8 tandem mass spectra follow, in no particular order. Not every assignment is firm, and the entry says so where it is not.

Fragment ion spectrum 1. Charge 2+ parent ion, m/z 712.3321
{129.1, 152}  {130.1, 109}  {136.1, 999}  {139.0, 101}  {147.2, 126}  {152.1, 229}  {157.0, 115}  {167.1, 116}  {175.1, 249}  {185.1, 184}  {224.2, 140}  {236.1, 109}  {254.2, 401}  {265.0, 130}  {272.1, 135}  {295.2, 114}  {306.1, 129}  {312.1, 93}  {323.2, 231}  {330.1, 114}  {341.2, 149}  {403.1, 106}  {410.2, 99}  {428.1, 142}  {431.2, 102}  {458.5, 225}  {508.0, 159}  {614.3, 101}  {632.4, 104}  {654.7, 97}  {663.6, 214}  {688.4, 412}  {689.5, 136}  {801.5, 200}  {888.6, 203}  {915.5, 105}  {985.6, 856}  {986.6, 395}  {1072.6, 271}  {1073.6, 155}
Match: S[Phospho]PSSPSLGSLQQR (confidence 55%); or SPSS[Phospho]PSLGSLQQR (confidence 30%); or SPS[Phospho]SPSLGSLQQR (confidence 15%)
Peak identities under the best match:
b2-H3PO4	167.1
y1	175.1
b3-H3PO4	254.2
b2	265.0
b4-H3PO4	341.2
y3	431.2
precursor-H3PO4 2+	663.6
y6	688.4
y6 13C	689.5
y7	801.5
y8	888.6
y9	985.6
y9 13C	986.6
y10	1072.6
y10 13C	1073.6

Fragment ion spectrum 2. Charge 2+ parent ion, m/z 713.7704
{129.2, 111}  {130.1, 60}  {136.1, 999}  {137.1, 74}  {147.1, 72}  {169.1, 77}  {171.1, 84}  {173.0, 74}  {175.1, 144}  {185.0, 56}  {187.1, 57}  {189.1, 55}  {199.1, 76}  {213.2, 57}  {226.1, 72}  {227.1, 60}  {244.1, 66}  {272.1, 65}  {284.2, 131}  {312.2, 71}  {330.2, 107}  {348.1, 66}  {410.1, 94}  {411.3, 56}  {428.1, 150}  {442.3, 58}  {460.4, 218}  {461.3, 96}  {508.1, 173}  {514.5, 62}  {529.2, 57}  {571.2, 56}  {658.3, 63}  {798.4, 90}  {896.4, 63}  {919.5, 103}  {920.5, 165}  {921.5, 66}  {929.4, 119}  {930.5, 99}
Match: TSLMS[Phospho]AES[Phospho]PTSR (confidence 90%)
Formula: C50H89N15O27P2S
Precursor mass error: +1.0 ppm
Intensity explained: 21%
Peak identities:
b2-H2O	171.1
y1	175.1
b2	189.1
y2-H2O	244.1
b3-H2O	284.2
y4-H2O	442.3
y4	460.4
y5-H3PO4	529.2
y6-H3PO4	658.3
y8-H3PO4	896.4

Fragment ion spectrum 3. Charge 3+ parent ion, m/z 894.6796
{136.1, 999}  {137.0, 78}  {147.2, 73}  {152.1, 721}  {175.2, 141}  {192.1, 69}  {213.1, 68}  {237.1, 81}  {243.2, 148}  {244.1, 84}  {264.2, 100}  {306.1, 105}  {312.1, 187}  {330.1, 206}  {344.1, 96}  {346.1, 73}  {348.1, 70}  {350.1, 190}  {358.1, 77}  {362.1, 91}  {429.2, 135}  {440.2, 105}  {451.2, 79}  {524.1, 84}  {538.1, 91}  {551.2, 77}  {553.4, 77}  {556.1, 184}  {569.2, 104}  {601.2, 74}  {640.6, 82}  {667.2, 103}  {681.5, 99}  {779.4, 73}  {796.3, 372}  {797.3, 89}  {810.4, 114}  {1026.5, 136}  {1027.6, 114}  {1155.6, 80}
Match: unknown

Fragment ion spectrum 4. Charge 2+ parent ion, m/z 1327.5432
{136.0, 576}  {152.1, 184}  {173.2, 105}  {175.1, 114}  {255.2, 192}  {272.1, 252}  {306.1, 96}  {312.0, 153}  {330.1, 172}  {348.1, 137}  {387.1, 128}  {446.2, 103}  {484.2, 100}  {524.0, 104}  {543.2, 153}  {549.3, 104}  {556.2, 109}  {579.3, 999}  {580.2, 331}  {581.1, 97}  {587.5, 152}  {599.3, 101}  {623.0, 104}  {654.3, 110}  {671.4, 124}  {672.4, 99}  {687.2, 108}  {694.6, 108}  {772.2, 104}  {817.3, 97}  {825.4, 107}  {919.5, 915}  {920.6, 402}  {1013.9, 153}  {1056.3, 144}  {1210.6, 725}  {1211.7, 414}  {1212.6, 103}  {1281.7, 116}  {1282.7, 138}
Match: not identified

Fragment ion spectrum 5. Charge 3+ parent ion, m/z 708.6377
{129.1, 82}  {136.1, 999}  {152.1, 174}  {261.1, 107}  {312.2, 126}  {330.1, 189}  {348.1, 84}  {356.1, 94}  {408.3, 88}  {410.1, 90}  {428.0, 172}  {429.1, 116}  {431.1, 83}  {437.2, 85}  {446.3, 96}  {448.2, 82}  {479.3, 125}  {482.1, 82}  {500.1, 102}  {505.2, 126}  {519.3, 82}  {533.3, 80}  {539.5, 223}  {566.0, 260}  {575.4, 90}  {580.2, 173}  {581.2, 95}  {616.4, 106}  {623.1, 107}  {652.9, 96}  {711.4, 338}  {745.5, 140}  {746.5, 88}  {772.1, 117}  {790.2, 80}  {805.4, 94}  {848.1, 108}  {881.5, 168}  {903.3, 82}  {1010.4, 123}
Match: S[Phospho]PPSGSQS[Phospho]LLEGIMTASSSK (confidence 35%); or S[Phospho]PPS[Phospho]GSQSLLEGIMTASSSK (confidence 30%); or S[Phospho]PPSGS[Phospho]QSLLEGIMTASSSK (confidence 15%)
Peak identities under the best match:
y1-H2O	129.1
y4	408.3
b4-H2O	431.1
y5	479.3
y6	580.2
y7	711.4
y9	881.5
b9-H3PO4	903.3
y10	1010.4

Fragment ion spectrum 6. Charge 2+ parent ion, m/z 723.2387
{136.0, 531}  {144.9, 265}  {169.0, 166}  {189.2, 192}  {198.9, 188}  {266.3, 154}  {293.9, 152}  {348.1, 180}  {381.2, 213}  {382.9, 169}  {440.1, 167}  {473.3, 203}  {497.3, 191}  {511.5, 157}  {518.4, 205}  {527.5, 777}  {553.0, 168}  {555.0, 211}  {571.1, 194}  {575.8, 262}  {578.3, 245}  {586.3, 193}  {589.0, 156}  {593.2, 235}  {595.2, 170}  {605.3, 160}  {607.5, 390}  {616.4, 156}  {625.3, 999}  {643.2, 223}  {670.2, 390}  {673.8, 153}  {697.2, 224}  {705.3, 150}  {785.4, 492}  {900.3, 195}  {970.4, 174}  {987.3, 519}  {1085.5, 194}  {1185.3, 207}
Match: SGSESDDDDSHS[Phospho]K (confidence 75%); or SGSESDDDDS[Phospho]HSK (confidence 25%)
Peak identities under the best match:
b2	144.9
y4-H3PO4	440.1
y10 2+	607.5
y6-H3PO4	670.2
y7-H3PO4	785.4
y8-H3PO4	900.3
y9-H3PO4	987.3
y9	1085.5

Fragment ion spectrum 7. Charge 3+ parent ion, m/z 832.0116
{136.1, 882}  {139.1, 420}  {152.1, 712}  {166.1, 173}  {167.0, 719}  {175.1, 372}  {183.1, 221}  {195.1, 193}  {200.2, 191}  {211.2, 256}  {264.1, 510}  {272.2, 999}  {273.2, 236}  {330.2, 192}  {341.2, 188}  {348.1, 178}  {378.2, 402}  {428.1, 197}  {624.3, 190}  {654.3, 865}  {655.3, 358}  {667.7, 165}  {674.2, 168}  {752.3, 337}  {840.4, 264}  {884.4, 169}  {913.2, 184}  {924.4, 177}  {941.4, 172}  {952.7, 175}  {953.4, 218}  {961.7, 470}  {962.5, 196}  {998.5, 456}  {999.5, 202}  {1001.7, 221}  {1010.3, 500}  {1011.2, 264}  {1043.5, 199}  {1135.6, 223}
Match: LPS[Phospho]PPNTVDMEHGTWPSES[Phospho]PR (confidence 90%); or LPSPPNT[Phospho]VDMEHGTWPSES[Phospho]PR (confidence 5%)
Formula: C101H154N28O40P2S
Precursor mass error: +2.3 ppm
Intensity explained: 52%
Peak identities under the best match:
y1	175.1
a2	183.1
b2	211.2
y2	272.2
y3-H3PO4	341.2
b3	378.2
y6-H3PO4	654.3
y5	655.3
y17 3+	674.2
y6	752.3
y7-H3PO4	840.4
y16-H3PO4 2+	913.2
y8-H3PO4	941.4
y16-NH3 2+ or y16-H2O 2+	953.4
y17-H3PO4 2+ or y16 2+	961.7
y9-H3PO4	998.5
y9-H3PO4 13C	999.5
y17 2+	1010.3
y10-H3PO4	1135.6

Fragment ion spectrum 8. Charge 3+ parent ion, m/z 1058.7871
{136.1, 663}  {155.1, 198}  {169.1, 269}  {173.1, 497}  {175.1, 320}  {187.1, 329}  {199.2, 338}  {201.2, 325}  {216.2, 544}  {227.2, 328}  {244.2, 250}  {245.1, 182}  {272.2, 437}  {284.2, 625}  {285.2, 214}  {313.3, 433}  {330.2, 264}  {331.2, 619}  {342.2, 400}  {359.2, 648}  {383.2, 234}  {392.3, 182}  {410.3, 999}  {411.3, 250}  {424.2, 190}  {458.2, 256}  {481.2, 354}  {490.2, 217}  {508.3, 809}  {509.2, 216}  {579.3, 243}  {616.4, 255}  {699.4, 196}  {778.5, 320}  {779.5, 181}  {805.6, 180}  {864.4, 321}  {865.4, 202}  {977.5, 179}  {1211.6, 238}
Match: no confident match

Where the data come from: Sampled organism(s): Mus musculus. Instrument = Orbitrap Fusion Lumos. Low-resolution MS/MS; allow 0.5 m/z on fragment masses.